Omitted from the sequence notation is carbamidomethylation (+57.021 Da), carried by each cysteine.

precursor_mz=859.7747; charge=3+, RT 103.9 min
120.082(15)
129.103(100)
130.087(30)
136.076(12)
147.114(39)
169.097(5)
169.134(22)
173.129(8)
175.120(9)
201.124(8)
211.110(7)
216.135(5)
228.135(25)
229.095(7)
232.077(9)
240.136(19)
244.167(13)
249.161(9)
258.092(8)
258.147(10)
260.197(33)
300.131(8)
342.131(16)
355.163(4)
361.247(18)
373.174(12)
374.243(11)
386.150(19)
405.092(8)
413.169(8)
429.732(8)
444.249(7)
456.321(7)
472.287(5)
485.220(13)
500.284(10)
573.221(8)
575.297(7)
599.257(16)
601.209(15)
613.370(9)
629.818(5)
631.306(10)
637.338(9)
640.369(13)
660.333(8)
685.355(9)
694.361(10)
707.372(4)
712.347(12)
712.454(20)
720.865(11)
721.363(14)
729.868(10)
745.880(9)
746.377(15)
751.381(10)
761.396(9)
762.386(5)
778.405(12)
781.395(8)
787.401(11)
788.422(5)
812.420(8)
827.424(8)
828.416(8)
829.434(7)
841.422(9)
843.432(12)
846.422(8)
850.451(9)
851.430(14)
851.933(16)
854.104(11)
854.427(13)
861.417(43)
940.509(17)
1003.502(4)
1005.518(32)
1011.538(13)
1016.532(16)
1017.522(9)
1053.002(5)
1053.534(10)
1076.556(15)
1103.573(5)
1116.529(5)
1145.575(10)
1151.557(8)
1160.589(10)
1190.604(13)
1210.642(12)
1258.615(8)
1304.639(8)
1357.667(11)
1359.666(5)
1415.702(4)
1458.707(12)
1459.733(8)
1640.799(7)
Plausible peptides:
* KEDVTSKLDEKNNAFPCQVNIK (99%)
Modifications: only the fixed ones
Molecular formula: C110H181N31O38S
Calculated mass: 2576.2905 Da
Bonds covered: 17 of 21
Source protein: Anillin (ANLN, Q9NQW6)
Taxon: Homo sapiens
Measured neutral mass: 2576.302 Da
Fragment annotation: 129.103 y1-H2O; 147.114 y1; 260.197 y2; 1005.518 y8; 130.087 y1-NH3; 386.150 int PCQ; 240.136 b2-H2O; 851.933 b15-NH3(2+); 1016.532 b9; 1076.556 y9; 120.082 immonium F; 851.430 b15-H2O(2+); 485.220 int PCQV; 1190.604 y10; 373.174 b3; 712.347 int PCQVNI; 374.243 y3; 854.104 p-NH3(3+); 1053.534 y18(2+); 751.381 b13(2+); 258.147 b2; 1160.589 y20(2+); 1145.575 b10; 694.361 b12(2+); 841.422 y7-NH3; 637.338 b11(2+); 761.396 y6; 685.355 b12-H2O(2+); 781.395 y13(2+); 429.732 y7(2+); 660.333 b6; 1304.639 y11; 300.131 int NNA; 444.249 int SKLD; 1053.002 b18(2+); 788.422 b7; 1415.702 y12-NH3; 355.163 b3-H2O

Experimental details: The sample material stems from Homo sapiens. Experimental condition: material: cell line; strain: IOSE397. The protease here was trypsin. Fragmentation was done with HCD.